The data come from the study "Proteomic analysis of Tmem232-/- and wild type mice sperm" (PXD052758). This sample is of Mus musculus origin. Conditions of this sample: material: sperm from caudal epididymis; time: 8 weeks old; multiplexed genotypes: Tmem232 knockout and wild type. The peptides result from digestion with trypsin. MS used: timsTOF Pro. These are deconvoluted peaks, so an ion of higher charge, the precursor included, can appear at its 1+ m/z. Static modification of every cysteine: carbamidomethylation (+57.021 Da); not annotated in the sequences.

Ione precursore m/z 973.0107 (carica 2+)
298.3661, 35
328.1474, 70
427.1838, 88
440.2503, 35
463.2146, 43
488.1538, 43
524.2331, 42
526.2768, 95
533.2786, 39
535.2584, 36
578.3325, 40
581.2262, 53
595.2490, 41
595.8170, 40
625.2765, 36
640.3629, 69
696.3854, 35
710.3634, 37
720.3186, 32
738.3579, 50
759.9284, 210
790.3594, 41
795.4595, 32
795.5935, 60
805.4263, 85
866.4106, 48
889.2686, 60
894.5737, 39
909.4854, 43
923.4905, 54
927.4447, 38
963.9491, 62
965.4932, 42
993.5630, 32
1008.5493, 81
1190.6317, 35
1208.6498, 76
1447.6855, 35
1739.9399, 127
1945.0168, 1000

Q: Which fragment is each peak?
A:
y4	526.2768
y6	696.3854
y7	795.4595
y9	1008.5493
y14++	759.9284
b4	427.1838
b5	524.2331
b6	625.2765
b7	738.3579
b8	866.4106
y11-NH3	1190.6317
y11-NH3++	595.8170
parent	1945.0168
int. EPT	328.1474
int. PTIQ	440.2503

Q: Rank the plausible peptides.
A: APEEPTIQANVVGIHVDR
ID confidence: near certain, 98%

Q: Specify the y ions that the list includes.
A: y4, y6, y7, y9 and y14.

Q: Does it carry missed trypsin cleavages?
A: No, none.